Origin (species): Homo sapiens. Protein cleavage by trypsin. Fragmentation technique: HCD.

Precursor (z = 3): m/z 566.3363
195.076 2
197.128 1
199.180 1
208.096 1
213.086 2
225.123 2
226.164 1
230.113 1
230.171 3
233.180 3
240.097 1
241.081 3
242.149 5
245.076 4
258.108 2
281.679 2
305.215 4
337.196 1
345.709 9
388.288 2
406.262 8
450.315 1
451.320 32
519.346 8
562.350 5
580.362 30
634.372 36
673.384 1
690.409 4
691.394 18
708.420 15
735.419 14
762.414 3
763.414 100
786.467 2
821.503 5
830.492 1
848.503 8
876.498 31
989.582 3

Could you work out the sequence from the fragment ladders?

Given a precursor m/z of 566.3363 and a charge of 3+, the neutral mass equals 1695.987 Da.

Starting from water plus a proton (19.018), the y series reads from the C-terminus:
y1 451.320: +432.302 = K(+304.21)
y2 580.362: +129.042 = E
y3 708.420: +128.058 = Q
y4 821.503: +113.083 = L/I
How far from the last y ion to MH+? 875.49 = an unresolved gap

b ladder as read from the N-terminus, with a proton (1.007) as the base:
b1 406.262: +405.255 = T with the terminal +304.21
b2 519.346: +113.084 = L/I
b3 634.372: +115.026 = D
b4 763.414: +129.042 = E
b5 876.498: +113.084 = L/I
b6 989.582: +113.084 = L/I
How far from the last b ion to MH+ minus water? 689.40 = an unresolved gap

Matched peptide: [+304.2071]-TLDEILQEK[+304.2071]. Calculated mass: 1695.990 Da. The mass differences alone cannot distinguish L from I.

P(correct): 99%
Fragment assignments: 226.164 y1(2+), 230.113 QE-28 internal, 240.097 QE-18 internal, 242.149 LQ internal, 245.076 DE internal, 258.108 QE internal, 281.679 y2-18(2+), 305.215 intact tag, 345.709 y3-18(2+), 406.262 b1, 451.320 y1, 519.346 b2, 562.350 y2-18, 580.362 y2, 634.372 b3, 690.409 y3-18, 691.394 y3-17, 708.420 y3, 735.419 a4, 763.414 b4, 821.503 y4, 848.503 a5, 876.498 b5, 989.582 b6